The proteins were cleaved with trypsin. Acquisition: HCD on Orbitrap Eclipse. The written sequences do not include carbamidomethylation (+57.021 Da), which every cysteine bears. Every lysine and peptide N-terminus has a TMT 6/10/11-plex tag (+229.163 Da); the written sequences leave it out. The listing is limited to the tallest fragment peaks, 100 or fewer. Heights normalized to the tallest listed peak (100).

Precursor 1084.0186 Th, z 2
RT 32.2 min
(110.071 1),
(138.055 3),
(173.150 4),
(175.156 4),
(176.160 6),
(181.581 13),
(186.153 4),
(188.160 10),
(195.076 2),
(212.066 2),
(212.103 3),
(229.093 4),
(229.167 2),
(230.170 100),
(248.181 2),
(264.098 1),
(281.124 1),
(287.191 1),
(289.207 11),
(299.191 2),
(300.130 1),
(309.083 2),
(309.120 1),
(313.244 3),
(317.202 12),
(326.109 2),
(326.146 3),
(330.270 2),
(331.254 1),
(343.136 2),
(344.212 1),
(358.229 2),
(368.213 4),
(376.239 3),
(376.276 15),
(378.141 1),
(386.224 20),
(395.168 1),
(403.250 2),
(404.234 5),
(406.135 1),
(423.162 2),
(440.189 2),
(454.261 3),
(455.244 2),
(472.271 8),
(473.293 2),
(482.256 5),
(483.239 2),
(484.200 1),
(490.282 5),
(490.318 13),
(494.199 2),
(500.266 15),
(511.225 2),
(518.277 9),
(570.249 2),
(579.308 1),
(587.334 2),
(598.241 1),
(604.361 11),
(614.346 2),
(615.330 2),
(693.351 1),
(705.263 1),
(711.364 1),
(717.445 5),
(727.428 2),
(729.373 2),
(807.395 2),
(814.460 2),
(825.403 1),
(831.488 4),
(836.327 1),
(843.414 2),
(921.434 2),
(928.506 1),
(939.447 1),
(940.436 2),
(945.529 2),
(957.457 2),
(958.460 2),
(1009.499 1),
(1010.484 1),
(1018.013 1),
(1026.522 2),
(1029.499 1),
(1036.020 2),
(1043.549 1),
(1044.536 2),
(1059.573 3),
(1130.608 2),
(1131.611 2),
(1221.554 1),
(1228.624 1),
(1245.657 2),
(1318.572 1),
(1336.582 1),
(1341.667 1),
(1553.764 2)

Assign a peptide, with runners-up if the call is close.
SS[Phospho]NPNNNANNNLNNK
Estimated confidence: 95%

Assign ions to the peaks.
376.276	y1
490.318	y2
604.361	y3
717.445	y4
831.488	y5
945.529	y6
1059.573	y7
1130.608	y8
317.202	b1
484.200	b2
598.241	b3
473.293	y2-17
587.334	y3-17
814.460	y5-17
928.506	y6-17
1341.667	y10-17
386.224	b2-98
500.266	b3-98
711.364	b5-98
825.403	b6-98
939.447	b7-98
1010.484	b8-98
289.207	a1
570.249	a3
300.130	internal NNA
326.146	internal NPN
343.136	internal NNN
440.189	internal NPNN
511.225	internal PNNNA
230.170	tag ion
1131.611	y8+i